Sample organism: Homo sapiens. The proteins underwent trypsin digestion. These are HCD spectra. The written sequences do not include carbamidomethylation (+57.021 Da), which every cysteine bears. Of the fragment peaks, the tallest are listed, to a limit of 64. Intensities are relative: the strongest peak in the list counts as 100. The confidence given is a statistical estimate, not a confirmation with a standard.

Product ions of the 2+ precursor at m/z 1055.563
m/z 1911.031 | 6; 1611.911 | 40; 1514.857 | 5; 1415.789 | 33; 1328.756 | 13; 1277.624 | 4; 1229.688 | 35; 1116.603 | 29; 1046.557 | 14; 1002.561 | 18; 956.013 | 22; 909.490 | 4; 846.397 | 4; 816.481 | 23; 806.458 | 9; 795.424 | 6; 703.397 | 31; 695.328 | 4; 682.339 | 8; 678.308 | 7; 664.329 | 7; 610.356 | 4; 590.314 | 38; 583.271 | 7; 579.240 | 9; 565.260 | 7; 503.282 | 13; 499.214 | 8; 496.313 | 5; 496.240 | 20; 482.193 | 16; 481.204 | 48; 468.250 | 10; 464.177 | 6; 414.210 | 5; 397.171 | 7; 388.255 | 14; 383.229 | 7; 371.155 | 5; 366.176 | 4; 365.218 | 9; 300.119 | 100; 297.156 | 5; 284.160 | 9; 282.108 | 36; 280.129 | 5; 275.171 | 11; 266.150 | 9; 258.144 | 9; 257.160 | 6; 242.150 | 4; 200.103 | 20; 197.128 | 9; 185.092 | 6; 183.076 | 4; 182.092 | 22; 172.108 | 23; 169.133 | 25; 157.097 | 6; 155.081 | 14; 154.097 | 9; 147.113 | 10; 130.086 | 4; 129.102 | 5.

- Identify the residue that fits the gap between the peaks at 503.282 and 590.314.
  The gap equals 87.032 and corresponds to serine (S), which has a residue mass of 87.032.

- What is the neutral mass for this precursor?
  2109.111 Da, the result of (m/z minus 1.00728) times 2.

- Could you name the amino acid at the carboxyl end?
  The residue is lysine (K).

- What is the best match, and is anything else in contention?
  QAPSDPVSVLNWLLSDLQK [very strong]

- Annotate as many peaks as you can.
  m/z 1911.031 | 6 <y17>; 1611.911 | 40 <y14>; 1514.857 | 5 <y13>; 1415.789 | 33 <y12>; 1328.756 | 13 <y11>; 1277.624 | 4 <b12-NH3>; 1229.688 | 35 <y10>; 1116.603 | 29 <y9>; 1046.557 | 14 <precursor-H2O(2+)>; 1002.561 | 18 <y8>; 956.013 | 22 <y17(2+)>; 909.490 | 4 <?>; 846.397 | 4 <?>; 816.481 | 23 <y7>; 806.458 | 9 <y14(2+)>; 795.424 | 6 <?>; 703.397 | 31 <y6>; 695.328 | 4 <b7>; 682.339 | 8 <?>; 678.308 | 7 <b7-NH3>; 664.329 | 7 <?>; 610.356 | 4 <int PVSVLN>; 590.314 | 38 <y5>; 583.271 | 7 <int PSDPVS>; 579.240 | 9 <b6-NH3>; 565.260 | 7 <?>; 503.282 | 13 <y4>; 499.214 | 8 <b5>; 496.313 | 5 <int PVSVL>; 496.240 | 20 <int PSDPV>; 482.193 | 16 <?>; 481.204 | 48 <b5-H2O>; 468.250 | 10 <?>; 464.177 | 6 <?>; 414.210 | 5 <int LNW>; 397.171 | 7 <int PSDP>; 388.255 | 14 <y3>; 383.229 | 7 <int PVSV>; 371.155 | 5 <int APSD>; 366.176 | 4 <b4-H2O>; 365.218 | 9 <?>; 300.119 | 100 <int PSD>; 297.156 | 5 <b3>; 284.160 | 9 <int PVS>; 282.108 | 36 <int PSD-H2O>; 280.129 | 5 <b3-NH3>; 275.171 | 11 <y2>; 266.150 | 9 <int PVS-H2O>; 258.144 | 9 <y2-NH3>; 257.160 | 6 <y2-H2O>; 242.150 | 4 <int LQ>; 200.103 | 20 <b2>; 197.128 | 9 <int PV>; 185.092 | 6 <int PS>; 183.076 | 4 <b2-NH3>; 182.092 | 22 <b2-H2O>; 172.108 | 23 <a2>; 169.133 | 25 <int PV-CO>; 157.097 | 6 <int PS-CO>; 155.081 | 14 <?>; 154.097 | 9 <?>; 147.113 | 10 <y1>; 130.086 | 4 <y1-NH3>; 129.102 | 5 <y1-H2O>.

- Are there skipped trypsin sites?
  The peptide contains none.